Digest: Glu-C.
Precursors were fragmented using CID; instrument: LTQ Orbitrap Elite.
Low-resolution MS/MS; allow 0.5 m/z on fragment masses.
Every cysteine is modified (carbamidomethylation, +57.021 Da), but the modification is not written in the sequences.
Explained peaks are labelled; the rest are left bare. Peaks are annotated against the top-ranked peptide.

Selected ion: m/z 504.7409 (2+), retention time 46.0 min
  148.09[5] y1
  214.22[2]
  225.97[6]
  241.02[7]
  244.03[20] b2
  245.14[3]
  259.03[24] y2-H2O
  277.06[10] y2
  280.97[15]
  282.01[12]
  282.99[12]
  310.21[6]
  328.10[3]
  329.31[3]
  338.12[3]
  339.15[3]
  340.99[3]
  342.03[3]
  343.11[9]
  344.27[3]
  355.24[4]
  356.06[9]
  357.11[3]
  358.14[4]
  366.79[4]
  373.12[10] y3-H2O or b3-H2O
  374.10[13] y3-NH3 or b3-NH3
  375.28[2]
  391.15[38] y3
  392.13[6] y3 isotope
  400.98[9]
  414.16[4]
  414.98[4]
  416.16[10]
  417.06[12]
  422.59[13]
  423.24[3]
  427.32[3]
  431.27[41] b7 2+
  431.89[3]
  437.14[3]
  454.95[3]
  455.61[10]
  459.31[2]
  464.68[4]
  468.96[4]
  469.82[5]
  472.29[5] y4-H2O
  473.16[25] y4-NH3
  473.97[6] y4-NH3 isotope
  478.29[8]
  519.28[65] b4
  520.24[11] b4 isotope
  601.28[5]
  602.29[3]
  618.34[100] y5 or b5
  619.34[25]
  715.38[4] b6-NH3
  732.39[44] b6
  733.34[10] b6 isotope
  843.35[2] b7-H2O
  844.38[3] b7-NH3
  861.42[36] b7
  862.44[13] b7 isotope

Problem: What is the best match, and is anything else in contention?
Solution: RSFQVNEE, probability 0.99

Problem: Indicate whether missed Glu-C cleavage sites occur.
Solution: 1, on the C-terminal side of E7.

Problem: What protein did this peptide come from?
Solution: Zinc finger chaperone zpr1 (zpr1, O13724), residues 434 to 441.

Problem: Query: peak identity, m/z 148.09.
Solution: It is y1 at m/z 148.09: the last residue (E), charge 1+.

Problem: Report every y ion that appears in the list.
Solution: y1, y2 and y3.